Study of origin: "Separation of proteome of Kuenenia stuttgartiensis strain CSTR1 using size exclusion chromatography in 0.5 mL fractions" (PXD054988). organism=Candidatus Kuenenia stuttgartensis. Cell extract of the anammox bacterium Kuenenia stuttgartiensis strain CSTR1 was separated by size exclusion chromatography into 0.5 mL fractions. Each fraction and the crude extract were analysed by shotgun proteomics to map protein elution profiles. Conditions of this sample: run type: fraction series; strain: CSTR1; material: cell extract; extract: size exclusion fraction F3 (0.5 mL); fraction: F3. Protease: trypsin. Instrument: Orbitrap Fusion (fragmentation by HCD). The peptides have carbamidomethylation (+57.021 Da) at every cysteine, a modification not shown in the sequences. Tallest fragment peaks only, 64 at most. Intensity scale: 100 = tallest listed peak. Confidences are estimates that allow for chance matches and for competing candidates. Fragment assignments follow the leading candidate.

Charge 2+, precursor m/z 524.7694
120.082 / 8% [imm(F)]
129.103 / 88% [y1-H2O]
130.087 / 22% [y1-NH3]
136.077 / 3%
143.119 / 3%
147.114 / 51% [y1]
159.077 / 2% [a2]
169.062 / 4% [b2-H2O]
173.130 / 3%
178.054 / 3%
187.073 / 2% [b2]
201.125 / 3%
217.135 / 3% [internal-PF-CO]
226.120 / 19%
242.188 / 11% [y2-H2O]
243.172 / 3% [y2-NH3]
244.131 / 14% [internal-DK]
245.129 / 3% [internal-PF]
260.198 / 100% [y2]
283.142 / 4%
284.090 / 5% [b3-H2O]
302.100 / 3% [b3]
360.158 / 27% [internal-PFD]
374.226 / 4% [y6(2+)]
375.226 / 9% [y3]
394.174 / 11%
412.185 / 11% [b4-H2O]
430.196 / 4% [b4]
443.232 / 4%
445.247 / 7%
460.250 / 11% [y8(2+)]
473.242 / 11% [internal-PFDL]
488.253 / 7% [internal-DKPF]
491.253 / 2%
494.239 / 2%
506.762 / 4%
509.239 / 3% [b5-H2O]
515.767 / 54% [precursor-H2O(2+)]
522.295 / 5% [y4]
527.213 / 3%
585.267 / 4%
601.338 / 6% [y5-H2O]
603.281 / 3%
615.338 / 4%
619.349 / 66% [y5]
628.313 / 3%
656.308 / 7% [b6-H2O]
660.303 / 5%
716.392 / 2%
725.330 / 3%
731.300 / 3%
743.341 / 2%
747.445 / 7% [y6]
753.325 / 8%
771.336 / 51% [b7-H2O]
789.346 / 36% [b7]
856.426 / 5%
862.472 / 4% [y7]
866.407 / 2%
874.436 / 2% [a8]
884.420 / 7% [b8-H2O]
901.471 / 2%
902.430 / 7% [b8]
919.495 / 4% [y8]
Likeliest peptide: EGDKPFDLK
Probability correct: 99%
Modified residues: none
Calculated mass: 1047.5237 Da
Mass error: +0.5 ppm
Explained intensity: 85%
Cleavages seen: 8 of 8
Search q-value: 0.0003
Measured neutral mass: 1047.524 Da
Order not fixed by the main ion series: none